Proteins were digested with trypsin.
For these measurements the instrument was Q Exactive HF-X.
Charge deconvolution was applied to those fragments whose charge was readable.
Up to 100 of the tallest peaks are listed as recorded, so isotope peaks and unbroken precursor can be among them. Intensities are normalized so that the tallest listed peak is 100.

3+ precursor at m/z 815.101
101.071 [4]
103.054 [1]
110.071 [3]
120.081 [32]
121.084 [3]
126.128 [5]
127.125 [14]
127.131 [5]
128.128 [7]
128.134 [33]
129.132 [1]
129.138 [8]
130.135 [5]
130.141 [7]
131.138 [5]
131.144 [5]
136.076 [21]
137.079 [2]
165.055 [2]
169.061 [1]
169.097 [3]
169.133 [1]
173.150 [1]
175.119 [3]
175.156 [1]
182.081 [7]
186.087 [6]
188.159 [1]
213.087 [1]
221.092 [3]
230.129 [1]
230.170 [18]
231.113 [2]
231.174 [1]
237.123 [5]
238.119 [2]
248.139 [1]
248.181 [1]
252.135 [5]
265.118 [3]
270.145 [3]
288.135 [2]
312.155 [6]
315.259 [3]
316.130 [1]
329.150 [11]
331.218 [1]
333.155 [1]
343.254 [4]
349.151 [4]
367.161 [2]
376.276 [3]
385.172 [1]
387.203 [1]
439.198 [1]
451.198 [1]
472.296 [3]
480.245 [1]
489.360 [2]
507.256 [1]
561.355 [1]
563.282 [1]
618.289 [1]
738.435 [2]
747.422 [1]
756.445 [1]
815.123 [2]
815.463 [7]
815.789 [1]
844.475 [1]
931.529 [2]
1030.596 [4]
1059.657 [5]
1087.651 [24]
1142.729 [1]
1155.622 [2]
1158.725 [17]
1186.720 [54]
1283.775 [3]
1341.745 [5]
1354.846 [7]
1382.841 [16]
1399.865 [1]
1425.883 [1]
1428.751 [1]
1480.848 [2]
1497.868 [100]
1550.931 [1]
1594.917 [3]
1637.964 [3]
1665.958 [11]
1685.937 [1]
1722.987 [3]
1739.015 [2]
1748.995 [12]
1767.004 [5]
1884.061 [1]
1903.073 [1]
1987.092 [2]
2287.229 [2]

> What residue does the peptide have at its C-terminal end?
It is tyrosine (Y).

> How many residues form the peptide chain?
18 residues in total.

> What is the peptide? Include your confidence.
[TMT6plex]-IEGSNK[TMT6plex]VPVDPATYGQFY - secure, 99%

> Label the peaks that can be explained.
- immonium Q, 101.071
- immonium F, 120.081
- immonium F 13C, 121.084
- tag reporter, 126.128
- tag reporter, 127.125
- tag reporter, 127.131
- tag reporter, 128.128
- tag reporter, 128.134
- tag reporter, 129.132
- tag reporter, 129.138
- tag reporter, 130.135
- tag reporter, 130.141
- tag reporter, 131.138
- tag reporter, 131.144
- immonium Y, 136.076
- immonium Y 13C, 137.079
- int(PA), 169.097
- y1, 182.081
- int(GQ), 186.087
- int(DP), 213.087
- int(YG), 221.092
- whole tag, 230.170
- whole tag 13C, 231.174
- int(TY-CO), 237.123
- int(PAT-H2O), 252.135
- int(TY), 265.118
- int(PAT), 270.145
- int(PVD), 312.155
- a1, 315.259
- y2, 329.150
- int(GQF), 333.155
- b1, 343.254
- int(YGQ), 349.151
- int(DPAT), 385.172
- y3-H2O, 439.198
- b2, 472.296
- int(PVDPA), 480.245
- int(PATYGQ), 618.289
- a6, 1059.657
- b6, 1087.651
- a7, 1158.725
- b7, 1186.720
- b8, 1283.775
- a9, 1354.846
- b9, 1382.841
- b10-NH3, 1480.848
- b10, 1497.868
- b11, 1594.917
- a12, 1637.964
- b12, 1665.958
- a13, 1739.015
- b13-H2O, 1748.995
- b13, 1767.004
- b15, 1987.092

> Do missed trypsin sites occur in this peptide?
1, C-terminal to K6.

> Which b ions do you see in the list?
b1, b2, b6, b7, b8, b9, b10, b11, b12, b13 and b15.

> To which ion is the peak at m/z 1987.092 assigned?
The peak at m/z 1987.092 is assigned to b15, which represents the first 15 residues (IEGSNKVPVDPATYG), charge 1+.